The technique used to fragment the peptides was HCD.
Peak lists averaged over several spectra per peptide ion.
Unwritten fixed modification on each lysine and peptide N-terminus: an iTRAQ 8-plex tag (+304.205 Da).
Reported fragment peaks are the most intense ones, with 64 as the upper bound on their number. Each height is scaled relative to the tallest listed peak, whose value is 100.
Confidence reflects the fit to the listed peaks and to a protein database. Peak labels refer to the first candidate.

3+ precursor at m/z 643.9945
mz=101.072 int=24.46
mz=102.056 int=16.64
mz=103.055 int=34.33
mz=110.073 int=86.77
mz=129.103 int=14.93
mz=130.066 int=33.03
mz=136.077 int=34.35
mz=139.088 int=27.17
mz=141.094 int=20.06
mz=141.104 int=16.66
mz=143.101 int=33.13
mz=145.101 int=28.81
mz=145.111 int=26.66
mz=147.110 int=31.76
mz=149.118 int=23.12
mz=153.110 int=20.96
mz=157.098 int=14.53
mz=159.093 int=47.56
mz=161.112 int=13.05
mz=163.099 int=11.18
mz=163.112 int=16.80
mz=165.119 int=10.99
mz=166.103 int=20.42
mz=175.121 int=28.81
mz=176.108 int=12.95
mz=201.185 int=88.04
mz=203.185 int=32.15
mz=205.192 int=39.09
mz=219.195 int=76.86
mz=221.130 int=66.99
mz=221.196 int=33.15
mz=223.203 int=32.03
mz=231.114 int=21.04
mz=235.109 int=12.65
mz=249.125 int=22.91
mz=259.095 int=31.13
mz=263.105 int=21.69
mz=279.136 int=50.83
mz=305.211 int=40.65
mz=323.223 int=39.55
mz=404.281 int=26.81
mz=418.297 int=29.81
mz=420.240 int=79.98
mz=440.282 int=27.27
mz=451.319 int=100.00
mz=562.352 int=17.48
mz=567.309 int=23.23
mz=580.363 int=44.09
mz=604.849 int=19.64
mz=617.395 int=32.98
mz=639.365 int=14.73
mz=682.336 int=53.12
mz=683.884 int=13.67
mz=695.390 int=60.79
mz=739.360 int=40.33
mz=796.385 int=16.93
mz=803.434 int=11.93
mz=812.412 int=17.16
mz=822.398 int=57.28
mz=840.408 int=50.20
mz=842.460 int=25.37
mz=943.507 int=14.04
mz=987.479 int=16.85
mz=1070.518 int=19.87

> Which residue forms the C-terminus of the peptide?
Lysine, K.

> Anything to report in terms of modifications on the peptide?
The answer is no.

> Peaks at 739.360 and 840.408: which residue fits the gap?
For a gap of 101.048, the match is threonine (T), with residue mass 101.048.

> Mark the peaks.
102.056: immonium E; 305.211: intact tag; 420.240: b1; 451.319: y1; 562.352: y2-H2O; 567.309: b2; 580.363: y2; 682.336: b3; 695.390: y3; 739.360: b4; 812.412: a5; 822.398: b5-H2O; 840.408: b5; 842.460: y4; 943.507: y5; 987.479: b6; 1070.518: b7-H2O

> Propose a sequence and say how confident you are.
- DFDGTFTFDEK | almost certain, 99%

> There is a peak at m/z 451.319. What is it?
It is y1 at m/z 451.319: the last residue (K), charge 1+.

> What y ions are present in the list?
y1, y2, y3, y4 and y5.

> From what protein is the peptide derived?
Protein YceI (yceI, P0A8X2), residues 54 to 64.